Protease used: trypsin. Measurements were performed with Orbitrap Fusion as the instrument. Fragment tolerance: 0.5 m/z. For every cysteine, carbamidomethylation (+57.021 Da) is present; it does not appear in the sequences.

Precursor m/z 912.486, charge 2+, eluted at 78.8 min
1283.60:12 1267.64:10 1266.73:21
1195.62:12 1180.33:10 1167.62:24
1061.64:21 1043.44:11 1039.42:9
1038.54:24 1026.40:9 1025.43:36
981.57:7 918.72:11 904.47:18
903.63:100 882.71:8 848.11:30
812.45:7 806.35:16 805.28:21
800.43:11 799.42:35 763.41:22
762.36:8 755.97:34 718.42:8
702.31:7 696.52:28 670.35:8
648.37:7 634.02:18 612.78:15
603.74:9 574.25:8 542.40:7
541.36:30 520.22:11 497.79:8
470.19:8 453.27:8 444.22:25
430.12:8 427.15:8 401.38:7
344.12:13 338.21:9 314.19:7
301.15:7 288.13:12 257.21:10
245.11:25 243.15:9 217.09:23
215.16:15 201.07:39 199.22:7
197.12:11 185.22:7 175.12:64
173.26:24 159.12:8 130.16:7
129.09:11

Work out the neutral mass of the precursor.
1822.957 Da, the result of (m/z minus 1.00728) times 2.

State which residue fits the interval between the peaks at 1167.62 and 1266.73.
The distance between the peaks is 99.11, which fits the residue mass of valine (V), 99.07.

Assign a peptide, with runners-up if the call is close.
  TVLPFVEGGIDHDGVLR (firm)

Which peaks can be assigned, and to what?
ion	m/z
a2	173.26
y1	175.12
b2	201.07
y2	288.13
b3	314.19
y4-NH3	427.15
y4	444.22
y12^2+	634.02
y6	696.52
y14^2+	755.97
y15^2+	812.45
prec-H2O^2+	903.63
y9	981.57
y10	1038.54
y10 iso1	1039.42
y11	1167.62
y12	1266.73
y12 iso1	1267.64

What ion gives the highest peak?
The ion at m/z 903.63 is prec-H2O^2+, corresponding to the whole peptide after loss of water.